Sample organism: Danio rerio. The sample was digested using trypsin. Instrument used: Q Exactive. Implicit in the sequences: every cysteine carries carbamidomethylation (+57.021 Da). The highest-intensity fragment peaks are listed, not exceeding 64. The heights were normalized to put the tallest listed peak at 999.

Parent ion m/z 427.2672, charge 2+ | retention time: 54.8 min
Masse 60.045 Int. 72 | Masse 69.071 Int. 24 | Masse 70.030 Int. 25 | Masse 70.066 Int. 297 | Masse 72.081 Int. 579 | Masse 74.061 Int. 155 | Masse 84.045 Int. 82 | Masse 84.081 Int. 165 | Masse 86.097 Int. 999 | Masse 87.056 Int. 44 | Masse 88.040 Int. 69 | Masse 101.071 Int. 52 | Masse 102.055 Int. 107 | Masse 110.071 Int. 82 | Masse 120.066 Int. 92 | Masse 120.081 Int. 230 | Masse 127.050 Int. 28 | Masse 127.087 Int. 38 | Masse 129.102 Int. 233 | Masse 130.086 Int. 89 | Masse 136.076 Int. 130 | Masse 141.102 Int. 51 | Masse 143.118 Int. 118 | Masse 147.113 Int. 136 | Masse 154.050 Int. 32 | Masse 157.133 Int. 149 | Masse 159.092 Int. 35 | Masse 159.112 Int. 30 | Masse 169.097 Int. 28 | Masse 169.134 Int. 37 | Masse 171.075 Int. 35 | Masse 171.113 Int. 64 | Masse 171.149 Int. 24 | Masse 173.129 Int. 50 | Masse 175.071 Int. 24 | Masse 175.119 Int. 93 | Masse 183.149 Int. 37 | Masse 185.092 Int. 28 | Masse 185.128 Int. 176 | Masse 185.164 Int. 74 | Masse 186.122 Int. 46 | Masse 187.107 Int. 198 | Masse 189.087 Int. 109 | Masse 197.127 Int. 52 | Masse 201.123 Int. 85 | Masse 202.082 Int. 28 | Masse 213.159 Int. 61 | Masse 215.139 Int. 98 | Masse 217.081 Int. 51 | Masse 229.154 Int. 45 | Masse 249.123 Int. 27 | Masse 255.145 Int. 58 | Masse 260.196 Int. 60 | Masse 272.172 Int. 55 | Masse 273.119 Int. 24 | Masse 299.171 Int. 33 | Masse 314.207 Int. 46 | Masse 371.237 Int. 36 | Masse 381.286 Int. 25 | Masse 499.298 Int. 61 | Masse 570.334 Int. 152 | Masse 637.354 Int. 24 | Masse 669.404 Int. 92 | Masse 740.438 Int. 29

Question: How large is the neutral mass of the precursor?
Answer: The value is 852.520 Da, the product of (m/z − 1.00728) and 2.

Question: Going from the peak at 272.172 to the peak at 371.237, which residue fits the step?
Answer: Peak-to-peak difference 99.065; matches valine (V), residue mass 99.068.

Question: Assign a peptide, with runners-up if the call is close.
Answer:
1. LAVAQVPR, probability 0.99

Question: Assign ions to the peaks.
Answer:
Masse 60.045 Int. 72 ? | Masse 69.071 Int. 24 ? | Masse 70.030 Int. 25 ? | Masse 70.066 Int. 297 P immonium | Masse 72.081 Int. 579 V immonium | Masse 74.061 Int. 155 ? | Masse 84.045 Int. 82 Q-NH3 immonium | Masse 84.081 Int. 165 ? | Masse 86.097 Int. 999 L/I immonium | Masse 87.056 Int. 44 ? | Masse 88.040 Int. 69 ? | Masse 101.071 Int. 52 Q immonium | Masse 102.055 Int. 107 ? | Masse 110.071 Int. 82 ? | Masse 120.066 Int. 92 ? | Masse 120.081 Int. 230 ? | Masse 127.050 Int. 28 ? | Masse 127.087 Int. 38 ? | Masse 129.102 Int. 233 ? | Masse 130.086 Int. 89 ? | Masse 136.076 Int. 130 ? | Masse 141.102 Int. 51 ? | Masse 143.118 Int. 118 AV-CO internal | Masse 147.113 Int. 136 ? | Masse 154.050 Int. 32 ? | Masse 157.133 Int. 149 a(2) | Masse 159.092 Int. 35 ? | Masse 159.112 Int. 30 ? | Masse 169.097 Int. 28 ? | Masse 169.134 Int. 37 VP-CO internal | Masse 171.075 Int. 35 ? | Masse 171.113 Int. 64 AV internal | Masse 171.149 Int. 24 ? | Masse 173.129 Int. 50 ? | Masse 175.071 Int. 24 ? | Masse 175.119 Int. 93 y(1) | Masse 183.149 Int. 37 ? | Masse 185.092 Int. 28 ? | Masse 185.128 Int. 176 b(2) | Masse 185.164 Int. 74 ? | Masse 186.122 Int. 46 ? | Masse 187.107 Int. 198 ? | Masse 189.087 Int. 109 ? | Masse 197.127 Int. 52 VP internal | Masse 201.123 Int. 85 ? | Masse 202.082 Int. 28 ? | Masse 213.159 Int. 61 ? | Masse 215.139 Int. 98 ? | Masse 217.081 Int. 51 ? | Masse 229.154 Int. 45 ? | Masse 249.123 Int. 27 ? | Masse 255.145 Int. 58 y(2)-NH3 | Masse 260.196 Int. 60 ? | Masse 272.172 Int. 55 y(2) | Masse 273.119 Int. 24 ? | Masse 299.171 Int. 33 VAQ internal | Masse 314.207 Int. 46 ? | Masse 371.237 Int. 36 y(3) | Masse 381.286 Int. 25 ? | Masse 499.298 Int. 61 y(4) | Masse 570.334 Int. 152 y(5) | Masse 637.354 Int. 24 ? | Masse 669.404 Int. 92 y(6) | Masse 740.438 Int. 29 y(7)

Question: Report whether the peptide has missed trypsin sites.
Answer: Missed cleavages: none.